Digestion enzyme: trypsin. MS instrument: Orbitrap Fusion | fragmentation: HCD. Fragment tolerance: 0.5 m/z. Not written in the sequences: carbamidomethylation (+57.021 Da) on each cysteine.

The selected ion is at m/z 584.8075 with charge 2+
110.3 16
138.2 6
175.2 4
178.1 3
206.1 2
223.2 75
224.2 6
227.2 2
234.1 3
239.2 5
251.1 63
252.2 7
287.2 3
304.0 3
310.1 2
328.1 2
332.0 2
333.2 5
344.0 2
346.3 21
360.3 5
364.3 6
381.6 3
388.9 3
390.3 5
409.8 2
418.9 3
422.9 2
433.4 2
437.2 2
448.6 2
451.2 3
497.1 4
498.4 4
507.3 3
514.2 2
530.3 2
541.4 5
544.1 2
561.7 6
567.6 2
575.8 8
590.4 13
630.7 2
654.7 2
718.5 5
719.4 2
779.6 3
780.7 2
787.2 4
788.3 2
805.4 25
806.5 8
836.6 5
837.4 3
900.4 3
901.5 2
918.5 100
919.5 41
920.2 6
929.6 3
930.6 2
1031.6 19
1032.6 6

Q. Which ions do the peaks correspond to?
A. 918.5 is y9 | 223.2 is a2 | 251.1 is b2 | 919.5 is y9 isotope | 805.4 is y8 | 346.3 is b3-H2O | 1031.6 is y10 | 590.4 is y6 | 806.5 is y8 isotope | 575.8 is precursor-H2O²⁺ | 364.3 is b3 | 1032.6 is y10 isotope | 333.2 is y3 | 718.5 is y7 | 836.6 is b8 | 175.2 is y1 | 451.2 is b4 | 837.4 is b8 isotope | 900.4 is y9-H2O | 719.4 is y7 isotope

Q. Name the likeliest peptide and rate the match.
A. HILSQGAEGTR
Chance of being right: 0.99
Other candidates: none

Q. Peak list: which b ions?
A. b2, b3, b4 and b8.

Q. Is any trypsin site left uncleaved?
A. The peptide contains none.

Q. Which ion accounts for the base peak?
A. Peak m/z 918.5 -> y9: the last 9 residues (LSQGAEGTR), charge 1+.

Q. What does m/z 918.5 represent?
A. The ion y9 gives the peak at m/z 918.5; it corresponds to the last 9 residues (LSQGAEGTR), charge 1+.